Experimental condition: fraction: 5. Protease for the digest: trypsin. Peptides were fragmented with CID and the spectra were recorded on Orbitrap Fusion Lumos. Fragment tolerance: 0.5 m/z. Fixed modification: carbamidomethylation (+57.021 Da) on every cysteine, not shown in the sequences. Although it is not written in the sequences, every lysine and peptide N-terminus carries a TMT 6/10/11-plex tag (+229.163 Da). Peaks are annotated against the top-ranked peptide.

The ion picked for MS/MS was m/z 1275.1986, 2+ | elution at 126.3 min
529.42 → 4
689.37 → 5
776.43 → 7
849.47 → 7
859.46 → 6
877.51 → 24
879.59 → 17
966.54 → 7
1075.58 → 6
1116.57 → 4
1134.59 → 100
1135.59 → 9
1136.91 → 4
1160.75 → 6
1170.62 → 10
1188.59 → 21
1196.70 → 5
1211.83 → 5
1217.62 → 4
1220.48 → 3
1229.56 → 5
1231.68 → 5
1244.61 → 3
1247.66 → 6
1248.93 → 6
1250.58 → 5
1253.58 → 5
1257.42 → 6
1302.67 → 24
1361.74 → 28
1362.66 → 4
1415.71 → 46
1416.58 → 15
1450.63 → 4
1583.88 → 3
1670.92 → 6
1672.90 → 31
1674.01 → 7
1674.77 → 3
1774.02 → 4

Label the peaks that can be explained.
879.59 [y5]; 966.54 [y6 +S]; 1134.59 [y8 +PA]; 1247.66 [y9 +I]; 1361.74 [y10 +N]; 1672.90 [y13 +PTI]; 1774.02 [y14 +T]; 529.42 [b3 +SVL]; 689.37 [b4 +C]; 776.43 [b5 +S]; 877.51 [b6 +T]; 1075.58 [b8 +PT]; 1188.59 [b9 +I]; 1302.67 [b10 +N]; 1415.71 [b11 +I]; 1583.88 [b13 +PA]; 1670.92 [b14 +S]; 1116.57 [y8-H2O]; 859.46 [b6-H2O]; 1170.62 [b9-H2O]; 849.47 [a6]; 1135.59 [y8 isotope]; 1362.66 [y10 isotope]; 1416.58 [b11 isotope]; 1674.01 [y13 isotope]

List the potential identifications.
SVLCSTPTINIPASPFMQK [0.99]

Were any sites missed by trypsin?
There are none.